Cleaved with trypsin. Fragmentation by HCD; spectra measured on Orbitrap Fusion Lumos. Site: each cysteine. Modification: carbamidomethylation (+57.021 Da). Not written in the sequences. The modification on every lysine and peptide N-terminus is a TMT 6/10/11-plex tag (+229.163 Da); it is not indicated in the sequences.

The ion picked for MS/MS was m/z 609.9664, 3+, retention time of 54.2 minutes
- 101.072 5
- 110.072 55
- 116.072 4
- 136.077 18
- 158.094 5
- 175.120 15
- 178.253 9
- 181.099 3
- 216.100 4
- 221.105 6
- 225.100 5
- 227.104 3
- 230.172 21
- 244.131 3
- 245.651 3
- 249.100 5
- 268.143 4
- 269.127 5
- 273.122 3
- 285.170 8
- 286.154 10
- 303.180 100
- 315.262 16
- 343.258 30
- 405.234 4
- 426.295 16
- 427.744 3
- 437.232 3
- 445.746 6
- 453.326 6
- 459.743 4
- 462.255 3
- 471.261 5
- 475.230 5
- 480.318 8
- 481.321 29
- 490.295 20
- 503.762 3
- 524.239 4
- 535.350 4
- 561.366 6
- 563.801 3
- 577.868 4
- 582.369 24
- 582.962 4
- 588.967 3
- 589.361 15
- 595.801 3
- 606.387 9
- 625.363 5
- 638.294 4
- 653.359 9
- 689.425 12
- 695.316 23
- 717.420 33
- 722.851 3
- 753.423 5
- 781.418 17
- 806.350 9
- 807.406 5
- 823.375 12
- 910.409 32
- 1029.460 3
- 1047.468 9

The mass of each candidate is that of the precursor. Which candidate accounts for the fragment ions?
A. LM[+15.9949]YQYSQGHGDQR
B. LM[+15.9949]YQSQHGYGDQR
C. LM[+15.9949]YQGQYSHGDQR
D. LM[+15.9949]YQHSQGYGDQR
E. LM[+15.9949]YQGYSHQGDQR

D, i.e. LM[+15.9949]YQHSQGYGDQR.

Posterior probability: 0.99
Labelled peaks:
m/z 175.120: y1
m/z 303.180: y2
m/z 475.230: y4
m/z 638.294: y5
m/z 695.316: y6
m/z 823.375: y7
m/z 910.409: y8
m/z 1047.468: y9
m/z 524.239: y9++
m/z 343.258: b1
m/z 490.295: b2
m/z 653.359: b3
m/z 781.418: b4
m/z 459.743: b5++
m/z 595.801: b8++
m/z 158.094: y1-NH3
m/z 285.170: y2-H2O
m/z 286.154: y2-NH3
m/z 806.350: y7-NH3
m/z 1029.460: y9-H2O
m/z 426.295: b2-CH4SO
m/z 589.361: b3-CH4SO
m/z 717.420: b4-CH4SO
m/z 315.262: a1
m/z 625.363: a3
m/z 753.423: a4
m/z 216.100: int SQ
m/z 225.100: int HS
m/z 273.122: int SQG
m/z 101.072: imm(Q)
m/z 110.072: imm(H)
m/z 136.077: imm(Y)
m/z 230.172: tag ion